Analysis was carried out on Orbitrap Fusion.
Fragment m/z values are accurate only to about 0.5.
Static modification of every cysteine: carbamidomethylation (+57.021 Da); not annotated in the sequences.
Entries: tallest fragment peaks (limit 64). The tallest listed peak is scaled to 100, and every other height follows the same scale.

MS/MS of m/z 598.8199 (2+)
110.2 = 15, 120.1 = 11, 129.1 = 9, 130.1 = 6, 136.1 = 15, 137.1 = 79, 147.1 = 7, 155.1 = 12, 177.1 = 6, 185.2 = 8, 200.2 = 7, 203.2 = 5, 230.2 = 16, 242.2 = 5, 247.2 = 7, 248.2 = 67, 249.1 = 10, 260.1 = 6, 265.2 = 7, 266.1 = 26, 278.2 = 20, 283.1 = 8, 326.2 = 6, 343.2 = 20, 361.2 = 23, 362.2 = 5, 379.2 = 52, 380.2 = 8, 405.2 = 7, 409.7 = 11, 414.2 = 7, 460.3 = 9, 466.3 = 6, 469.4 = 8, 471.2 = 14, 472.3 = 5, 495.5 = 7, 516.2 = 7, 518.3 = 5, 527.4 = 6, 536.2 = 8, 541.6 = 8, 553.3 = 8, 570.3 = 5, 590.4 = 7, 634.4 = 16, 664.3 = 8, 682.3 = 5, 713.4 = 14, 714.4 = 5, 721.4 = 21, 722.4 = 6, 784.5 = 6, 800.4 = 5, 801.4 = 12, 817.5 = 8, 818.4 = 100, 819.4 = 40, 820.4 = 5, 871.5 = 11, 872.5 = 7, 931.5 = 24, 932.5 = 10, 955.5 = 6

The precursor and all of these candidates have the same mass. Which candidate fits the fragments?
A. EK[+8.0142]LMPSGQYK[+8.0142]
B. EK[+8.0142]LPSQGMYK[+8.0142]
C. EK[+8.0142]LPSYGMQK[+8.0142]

Answer: C
Number of matched b and y ions: 8 for A, 10 for B and 13 for C.

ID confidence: firm, 99%
Peaks accounted for:
136.1	imm. Y
137.1	y1-H2O
155.1	y1
248.2	b2-H2O
265.2	y2-H2O
266.1	b2
283.1	y2
361.2	b3-H2O
379.2	b3
380.2	b3 M+1
409.7	y7^2
414.2	y3
466.3	y8^2
471.2	y4
472.3	y4 M+1
634.4	y5
721.4	y6
722.4	y6 M+1
800.4	y7-H2O
801.4	y7-NH3
818.4	y7
819.4	y7 M+1
931.5	y8
932.5	y8 M+1